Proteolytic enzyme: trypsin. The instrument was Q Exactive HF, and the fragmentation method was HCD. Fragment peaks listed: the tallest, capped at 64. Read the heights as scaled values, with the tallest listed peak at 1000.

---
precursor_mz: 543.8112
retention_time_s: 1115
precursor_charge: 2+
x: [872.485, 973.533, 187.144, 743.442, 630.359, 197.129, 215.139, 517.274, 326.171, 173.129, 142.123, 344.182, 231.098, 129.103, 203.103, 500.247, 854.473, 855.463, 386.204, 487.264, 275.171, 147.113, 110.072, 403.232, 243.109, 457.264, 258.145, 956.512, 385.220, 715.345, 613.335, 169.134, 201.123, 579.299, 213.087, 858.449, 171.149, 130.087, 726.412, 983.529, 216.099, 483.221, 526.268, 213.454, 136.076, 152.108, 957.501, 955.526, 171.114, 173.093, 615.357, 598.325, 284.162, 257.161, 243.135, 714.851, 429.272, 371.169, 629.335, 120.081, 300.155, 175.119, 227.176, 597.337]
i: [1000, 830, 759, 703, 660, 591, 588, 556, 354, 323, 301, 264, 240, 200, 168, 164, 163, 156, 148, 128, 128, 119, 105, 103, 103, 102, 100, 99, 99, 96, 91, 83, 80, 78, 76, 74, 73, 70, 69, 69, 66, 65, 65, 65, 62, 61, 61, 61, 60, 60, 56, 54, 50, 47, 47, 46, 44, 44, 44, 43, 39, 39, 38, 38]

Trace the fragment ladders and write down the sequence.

At charge 2+, a precursor m/z of 543.8112 gives a neutral mass of 1085.608 Da.

y-ion series, C-terminus onward, starting at 19.018 (water plus a proton):
y1 147.113: +128.095 = K
y2 275.171: +128.058 = Q
y3 403.232: +128.061 = Q
y4 517.274: +114.042 = N
y5 630.359: +113.085 = L/I
y6 743.442: +113.083 = L/I
y7 872.485: +129.043 = E
y8 973.533: +101.048 = T
Gap from the last y ion to MH+: 113.08 = L/I

The b-ion series, read from the N-terminus, with a start of 1.007 (one proton):
b2 215.139: +214.132 = a gap consistent with L/I + T
b3 344.182: +129.043 = E
b4 457.264: +113.082 = L/I

Peptide match ITELLNQQK; calc. mass 1085.608 Da. The masses do not tell L from I, so that choice is not read from the ladders.

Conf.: 0.99
Annotation: 129.103 = y1-H2O, 130.087 = y1-NH3, 147.113 = y1, 187.144 = a2, 197.129 = b2-H2O, 203.103 = internal TE-CO, 213.087 = internal TE-H2O, 215.139 = b2, 227.176 = internal LL, 231.098 = internal TE, 243.109 = internal NQ, 243.135 = internal EL, 257.161 = y2-H2O, 258.145 = y2-NH3, 275.171 = y2, 326.171 = b3-H2O, 344.182 = b3, 371.169 = internal NQQ, 385.220 = y3-H2O, 386.204 = y3-NH3, 403.232 = y3, 429.272 = a4, 457.264 = b4, 500.247 = y4-NH3, 517.274 = y4, 613.335 = y5-NH3, 630.359 = y5, 726.412 = y6-NH3, 743.442 = y6, 854.473 = y7-H2O, 855.463 = y7-NH3, 872.485 = y7, 955.526 = y8-H2O, 956.512 = y8-NH3, 973.533 = y8